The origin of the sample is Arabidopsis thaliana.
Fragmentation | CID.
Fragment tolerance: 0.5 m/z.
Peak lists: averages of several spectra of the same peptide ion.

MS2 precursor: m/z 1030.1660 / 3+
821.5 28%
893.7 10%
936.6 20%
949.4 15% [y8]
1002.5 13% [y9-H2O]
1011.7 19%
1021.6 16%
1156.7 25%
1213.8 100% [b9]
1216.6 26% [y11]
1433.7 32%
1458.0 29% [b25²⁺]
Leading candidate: (+304.21)-GAQ(+0.98)QVN(+0.98)LPVPEGC(+57.02)TDPVAENFDPTAR [outside chance] / (+304.21)-GAQQ(+0.98)VN(+0.98)LPVPEGC(+57.02)TDPVAENFDPTAR [outside chance] / (+304.21)-GAQ(+0.98)Q(+0.98)VNLPVPEGC(+57.02)TDPVAENFDPTAR [outside chance]
Same sequence; the site is what is uncertain.